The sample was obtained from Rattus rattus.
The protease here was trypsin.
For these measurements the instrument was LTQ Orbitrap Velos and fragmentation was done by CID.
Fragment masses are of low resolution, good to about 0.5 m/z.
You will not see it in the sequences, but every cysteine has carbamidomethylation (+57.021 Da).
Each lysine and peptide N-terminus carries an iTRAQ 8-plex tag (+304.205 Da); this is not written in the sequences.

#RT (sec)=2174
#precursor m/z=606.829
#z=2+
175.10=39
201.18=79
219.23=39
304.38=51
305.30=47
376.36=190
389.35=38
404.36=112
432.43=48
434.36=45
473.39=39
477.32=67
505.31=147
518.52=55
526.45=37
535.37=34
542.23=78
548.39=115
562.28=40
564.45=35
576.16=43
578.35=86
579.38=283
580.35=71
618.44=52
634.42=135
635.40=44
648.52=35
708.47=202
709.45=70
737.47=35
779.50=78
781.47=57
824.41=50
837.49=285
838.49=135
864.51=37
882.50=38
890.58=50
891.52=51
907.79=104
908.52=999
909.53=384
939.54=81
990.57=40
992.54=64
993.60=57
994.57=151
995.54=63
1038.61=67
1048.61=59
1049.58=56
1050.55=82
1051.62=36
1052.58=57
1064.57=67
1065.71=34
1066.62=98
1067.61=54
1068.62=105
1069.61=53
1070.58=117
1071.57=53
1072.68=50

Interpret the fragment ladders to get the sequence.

Precursor m/z = 606.829, charge = 2+, neutral mass = 1211.643 Da.

Start at 19.018 (water plus a proton) and follow the y series from the C-terminus:
y1 175.10: +156.08 = R
y 432.43: +257.33 = maybe A + W, or C(+57.02) + P, or E + Q, or R + T; order not shown
y 579.38: +146.95 = F
y 708.47: +129.09 = E
y 837.49: +129.02 = E
The whole peptide (MH+) lies 375.16 above the last y ion, matching A with the terminal +304.21

Start at 1.007 (a proton) and follow the b series from the N-terminus:
b1 376.36: +375.35 = A with the terminal +304.21
b2 505.31: +128.95 = E
b3 634.42: +129.11 = E
b4 781.47: +147.05 = F
b5 882.50: +101.03 = T
b6 939.54: +57.04 = G
b7 1038.61: +99.07 = V
The last b ion falls 156.03 short of MH+ minus water, which corresponds to R

Peptide matched to the spectrum: AEEFTGVR, computed mass 1211.645 Da.

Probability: 99%
Interpreted peaks: 175.10 y1+ | 376.36 b1+ | 432.43 y4+ | 477.32 a2+ | 505.31 b2+ | 562.28 y5-NH3+ | 579.38 y5+ | 580.35 y5+ isotope | 634.42 b3+ | 635.40 b3+ isotope | 708.47 y6+ | 709.45 y6+ isotope | 781.47 b4+ | 837.49 y7+ | 838.49 y7+ isotope | 864.51 b5-H2O+ | 882.50 b5+ | 939.54 b6+ | 1038.61 b7+